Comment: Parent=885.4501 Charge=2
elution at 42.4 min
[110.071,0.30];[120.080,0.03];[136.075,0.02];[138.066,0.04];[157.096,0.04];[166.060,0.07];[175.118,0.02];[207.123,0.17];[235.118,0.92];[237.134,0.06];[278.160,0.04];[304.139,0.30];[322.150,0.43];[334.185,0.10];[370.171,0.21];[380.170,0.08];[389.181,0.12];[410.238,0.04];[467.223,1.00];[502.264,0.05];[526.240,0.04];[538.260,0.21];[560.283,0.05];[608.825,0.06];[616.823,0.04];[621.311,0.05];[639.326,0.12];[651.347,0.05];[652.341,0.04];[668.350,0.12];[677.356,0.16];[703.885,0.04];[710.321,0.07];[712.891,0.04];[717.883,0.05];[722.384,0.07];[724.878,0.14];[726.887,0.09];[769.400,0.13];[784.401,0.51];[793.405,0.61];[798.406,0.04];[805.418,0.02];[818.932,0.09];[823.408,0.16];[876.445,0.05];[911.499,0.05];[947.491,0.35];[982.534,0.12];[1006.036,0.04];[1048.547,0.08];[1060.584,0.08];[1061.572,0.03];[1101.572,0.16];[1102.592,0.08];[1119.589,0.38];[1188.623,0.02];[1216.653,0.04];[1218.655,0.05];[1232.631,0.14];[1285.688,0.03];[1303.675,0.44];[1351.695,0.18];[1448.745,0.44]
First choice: SPHPYQLPQALAPHVD - very strong
Modifications: none; Chemical formula: C81H120N22O23; Intensity explained: 78%; Species: Homo sapiens
Marked peaks: 110.071 [immonium H], 136.075 [immonium Y], 157.096 [a(2)+], 207.123 [PH-CO internal], 235.118 [PH internal], 237.134 [HV internal], 304.139 [b(3)-H2O+], 322.150 [b(3)+], 334.185 [PHV internal], 370.171 [y(3)+], 389.181 [PYQ internal], 410.238 [LPQA internal], 467.223 [y(4)+], 502.264 [PYQL internal], 526.240 [HPYQ internal], 538.260 [y(5)+], 560.283 [b(10)++], 616.823 [b(11)++], 651.347 [y(6)+], 652.341 [b(12)++], 710.321 [b(6)+], 722.384 [y(7)+], 724.878 [y(13)++], 769.400 [b(14)++], 784.401 [y(14)-H2O++], 793.405 [y(14)++], 818.932 [b(15)++], 823.408 [b(7)+], 876.445 [precursor-H2O++], 947.491 [y(9)+], 1060.584 [y(10)+], 1188.623 [y(11)+], 1232.631 [b(11)+], 1303.675 [b(12)+], 1351.695 [y(12)+], 1448.745 [y(13)+]

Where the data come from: Derived from Homo sapiens. Fragmented using HCD.